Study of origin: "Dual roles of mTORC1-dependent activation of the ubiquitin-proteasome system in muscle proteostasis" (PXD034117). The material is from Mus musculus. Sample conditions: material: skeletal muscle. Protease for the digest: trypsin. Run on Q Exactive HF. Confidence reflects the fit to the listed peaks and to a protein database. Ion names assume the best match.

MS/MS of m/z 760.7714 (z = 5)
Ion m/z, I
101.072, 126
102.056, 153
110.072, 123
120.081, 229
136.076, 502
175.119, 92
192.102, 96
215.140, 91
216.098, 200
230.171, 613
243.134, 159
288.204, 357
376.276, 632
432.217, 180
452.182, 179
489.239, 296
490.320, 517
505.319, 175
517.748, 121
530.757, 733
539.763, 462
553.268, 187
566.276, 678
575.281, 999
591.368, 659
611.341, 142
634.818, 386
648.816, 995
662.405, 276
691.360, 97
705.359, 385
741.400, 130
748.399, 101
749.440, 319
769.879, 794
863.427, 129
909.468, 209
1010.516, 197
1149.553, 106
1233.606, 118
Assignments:
m/z 376.276: y1
m/z 490.320: y2
m/z 591.368: y3
m/z 662.405: y4
m/z 749.440: y5
m/z 909.468: y6
m/z 1010.516: y7
m/z 611.341: b3
m/z 748.399: b4
m/z 863.427: b5
m/z 432.217: b5++
m/z 489.239: b6++
m/z 539.763: b7++
m/z 1149.553: b8
m/z 575.281: b8++
m/z 648.816: b9++
m/z 705.359: b10++
m/z 769.879: b11++
m/z 530.757: b7-H2O++
m/z 566.276: b8-H2O++
m/z 215.140: internal LE-CO
m/z 216.098: internal NT
m/z 243.134: internal LE
m/z 101.072: imm. Q
m/z 102.056: imm. E
m/z 110.072: imm. H
m/z 120.081: imm. F
m/z 136.076: imm. Y
m/z 230.171: cleaved tag
Sequences that fit: {"[TMT6plex]-FSFHDNTAFLEISQLEGTDSGTYTC[Carbamidomethyl]SATNK[TMT6plex]": "99%"}
Monoisotopic mass: 3798.8089 Da; From protein: Titin (Ttn, A2ASS6); Location: 5611-5640; Organism: Mus musculus; Observed mass: 3798.821 Da